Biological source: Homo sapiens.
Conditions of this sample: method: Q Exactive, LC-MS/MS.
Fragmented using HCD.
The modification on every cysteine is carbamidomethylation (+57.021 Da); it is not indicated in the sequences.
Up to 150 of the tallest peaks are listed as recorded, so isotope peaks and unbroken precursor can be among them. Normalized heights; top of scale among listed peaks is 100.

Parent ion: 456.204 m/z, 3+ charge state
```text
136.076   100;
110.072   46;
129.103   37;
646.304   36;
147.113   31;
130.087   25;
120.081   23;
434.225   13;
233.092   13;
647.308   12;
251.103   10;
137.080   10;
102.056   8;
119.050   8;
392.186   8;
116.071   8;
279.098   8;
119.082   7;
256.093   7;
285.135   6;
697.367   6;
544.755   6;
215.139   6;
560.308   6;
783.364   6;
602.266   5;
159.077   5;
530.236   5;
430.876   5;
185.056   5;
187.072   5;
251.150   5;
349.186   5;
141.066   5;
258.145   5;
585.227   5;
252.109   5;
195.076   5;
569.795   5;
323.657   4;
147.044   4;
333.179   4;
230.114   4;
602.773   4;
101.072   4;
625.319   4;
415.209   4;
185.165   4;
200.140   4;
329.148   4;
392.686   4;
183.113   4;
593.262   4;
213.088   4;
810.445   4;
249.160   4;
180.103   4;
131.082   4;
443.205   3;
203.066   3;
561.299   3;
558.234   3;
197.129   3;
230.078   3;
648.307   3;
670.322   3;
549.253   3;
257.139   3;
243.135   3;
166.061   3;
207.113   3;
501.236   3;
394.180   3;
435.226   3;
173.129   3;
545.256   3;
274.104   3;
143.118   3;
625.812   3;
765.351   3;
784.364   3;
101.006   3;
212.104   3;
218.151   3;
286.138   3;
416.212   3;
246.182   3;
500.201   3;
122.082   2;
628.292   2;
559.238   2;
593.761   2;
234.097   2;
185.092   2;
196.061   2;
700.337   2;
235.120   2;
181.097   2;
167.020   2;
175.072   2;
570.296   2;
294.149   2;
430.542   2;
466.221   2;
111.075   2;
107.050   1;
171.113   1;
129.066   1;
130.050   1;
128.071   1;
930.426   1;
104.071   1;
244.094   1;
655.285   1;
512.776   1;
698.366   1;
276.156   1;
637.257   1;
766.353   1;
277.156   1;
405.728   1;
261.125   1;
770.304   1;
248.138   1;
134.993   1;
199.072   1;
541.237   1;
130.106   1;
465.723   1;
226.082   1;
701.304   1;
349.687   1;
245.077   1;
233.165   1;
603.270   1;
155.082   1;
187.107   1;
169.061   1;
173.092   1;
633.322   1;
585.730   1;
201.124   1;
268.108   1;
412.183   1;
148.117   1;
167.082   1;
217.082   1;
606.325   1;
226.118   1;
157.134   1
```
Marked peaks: 147.11 y(1), 276.16 y(2), 333.18 y(3), 434.23 y(4), 549.25 y(5), 646.30 y(6), 323.66 y(6)^2+, 783.36 y(7), 392.19 y(7)^2+, 930.43 y(8), 465.72 y(8)^2+, 501.24 y(9)^2+, 544.76 y(10)^2+, 602.27 y(11)^2+, 279.10 b(2), 129.10 y(1)-H2O, 130.09 y(1)-NH3, 258.15 y(2)-H2O, 416.21 y(4)-H2O, 628.29 y(6)-H2O, 765.35 y(7)-H2O, 593.26 y(11)-H2O^2+, 251.10 a(2), 131.08 internal SA-CO, 141.07 internal SA-H2O, 159.08 internal SA, 169.06 internal GE-H2O, 175.07 internal DS-CO, 185.06 internal DS-H2O, 185.09 internal PD-CO, 187.07 internal GE, 199.07 internal DT-H2O, 203.07 internal DS, 213.09 internal PD, 217.08 internal DT, 235.12 internal HP, 256.09 internal DSA-H2O, 257.14 internal FH-CO, 274.10 internal DSA, 285.14 internal FH, 443.21 internal SAFH, 500.20 internal PDTGE, 102.06 immonium E, 110.07 immonium H, 120.08 immonium F, 136.08 immonium Y, 111.08 immonium H isotope, 130.11 y(1)-H2O isotope, 137.08 immonium Y isotope, 148.12 y(1) isotope, 286.14 internal FH isotope, 392.69 y(7)^2+ isotope, 435.23 y(4) isotope, 545.26 y(10)^2+ isotope, 593.76 y(11)-H2O^2+ isotope, 602.77 y(11)^2+ isotope, 603.27 y(11)^2+ 2nd isotope, 647.31 y(6) isotope, 648.31 y(6) 2nd isotope, 766.35 y(7)-H2O isotope, 784.36 y(7) isotope
Candidate: YDSAFHPDTGEK
Chance of being right: 0.99
Lower-ranked matches: nothing close
Formula: C60H83N15O22
Observed mass: 1365.590 Da
Order taken from the database: none